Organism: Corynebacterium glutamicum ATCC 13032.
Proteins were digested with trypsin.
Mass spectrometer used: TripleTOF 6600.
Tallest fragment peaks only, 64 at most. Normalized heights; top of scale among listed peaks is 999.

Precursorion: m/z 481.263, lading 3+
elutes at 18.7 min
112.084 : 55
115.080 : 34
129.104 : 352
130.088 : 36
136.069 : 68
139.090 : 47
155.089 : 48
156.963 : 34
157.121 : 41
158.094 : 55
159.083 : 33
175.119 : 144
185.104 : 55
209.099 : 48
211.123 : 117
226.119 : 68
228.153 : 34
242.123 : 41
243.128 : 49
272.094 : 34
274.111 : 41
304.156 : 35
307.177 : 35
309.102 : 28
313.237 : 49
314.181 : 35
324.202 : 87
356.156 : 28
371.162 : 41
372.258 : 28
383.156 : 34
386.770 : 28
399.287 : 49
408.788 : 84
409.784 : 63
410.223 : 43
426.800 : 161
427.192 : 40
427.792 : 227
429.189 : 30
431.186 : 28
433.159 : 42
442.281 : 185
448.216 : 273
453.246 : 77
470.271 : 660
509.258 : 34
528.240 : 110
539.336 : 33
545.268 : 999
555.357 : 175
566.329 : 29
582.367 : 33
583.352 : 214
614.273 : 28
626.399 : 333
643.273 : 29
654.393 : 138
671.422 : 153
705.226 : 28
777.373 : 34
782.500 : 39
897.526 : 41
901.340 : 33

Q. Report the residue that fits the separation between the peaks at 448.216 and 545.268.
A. The two peaks differ by 97.052; this matches proline (P), residue mass 97.053.

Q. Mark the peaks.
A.
- y1 +R, 175.119
- y2 +E, 304.156
- y4 +GS, 448.216
- y5 +P, 545.268
- b4, 470.271
- b5 +I, 583.352
- b6 +A, 654.393
- b7 +K, 782.500
- b8 +D, 897.526
- y1-NH3, 158.094
- y4-NH3, 431.186
- y5-NH3, 528.240
- y6-NH3, 643.273
- b2-NH3, 211.123
- b3-NH3, 324.202
- b4-NH3, 453.246
- b5-NH3, 566.329
- a3, 313.237
- a6, 626.399

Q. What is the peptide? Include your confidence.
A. {"ARLEIAKDPGSER": "very high"}

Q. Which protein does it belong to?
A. Acetyl-CoA carboxylase beta subunit (Cgl2870, Q8NLR8), residues 15 to 27.

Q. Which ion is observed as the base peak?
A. The m/z 545.268 peak is y5, meaning the last 5 residues (PGSER), charge 1+.

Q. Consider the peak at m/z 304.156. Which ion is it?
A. The signal at m/z 304.156 corresponds to y2, namely the last 2 residues (ER), charge 1+.